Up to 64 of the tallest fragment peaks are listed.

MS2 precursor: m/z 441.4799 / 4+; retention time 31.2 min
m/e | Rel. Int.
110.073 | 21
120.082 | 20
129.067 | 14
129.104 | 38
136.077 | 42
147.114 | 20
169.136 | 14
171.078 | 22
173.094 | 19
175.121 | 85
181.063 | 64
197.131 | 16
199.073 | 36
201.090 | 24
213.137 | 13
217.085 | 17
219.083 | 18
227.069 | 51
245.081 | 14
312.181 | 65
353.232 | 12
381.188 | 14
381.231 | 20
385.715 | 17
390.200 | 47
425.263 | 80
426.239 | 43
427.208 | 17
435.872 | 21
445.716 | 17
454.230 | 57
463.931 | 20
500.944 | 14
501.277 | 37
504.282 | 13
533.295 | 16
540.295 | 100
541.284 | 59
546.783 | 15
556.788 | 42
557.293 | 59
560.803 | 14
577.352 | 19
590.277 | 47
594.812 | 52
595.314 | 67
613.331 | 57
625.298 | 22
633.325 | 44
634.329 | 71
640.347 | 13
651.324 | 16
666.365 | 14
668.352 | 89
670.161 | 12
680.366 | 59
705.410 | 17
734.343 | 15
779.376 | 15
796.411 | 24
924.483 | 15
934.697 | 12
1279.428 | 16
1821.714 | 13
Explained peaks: 175.121 -> y1 +R, 312.181 -> y2 +H, 425.263 -> y3 +L, 213.137 -> y3 2+, 540.295 -> y4 +D, 668.352 -> y5 +Q, 796.411 -> y6 +Q, 924.483 -> y7 +Q, 560.803 -> y9 2+ +PV, 426.239 -> y10 3+ +R, 463.931 -> y11 3+ +I, 245.081 -> b2 +ED, 651.324 -> y5-NH3, 779.376 -> y6-NH3, 390.200 -> y6-NH3 2+, 454.230 -> y7-NH3 2+, 227.069 -> b2-H2O, 625.298 -> b5-H2O, 217.085 -> a2, 353.232 -> int(RPV), 110.073 -> imm(H)
First choice: EDEIRPVQQQDLHR
Estimated confidence: 99%
Competing matches: n/a
Mods: none
Chemical formula: C73H119N25O26
Calculated monoisotopic mass: 1761.8758 Da
Precursor error: +8.3 ppm
Intensity explained: 40%
Bonds covered: 11 of 13
From protein: Outer mitochondrial transmembrane helix translocase (ATAD1, Q8NBU5)
Position in protein: 325-338
Taxon: Homo sapiens
Measured neutral mass: 1761.890 Da
Order taken from the database: E1-D2, P6-V7

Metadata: Sample: Homo sapiens. Fragmentation was carried out by HCD.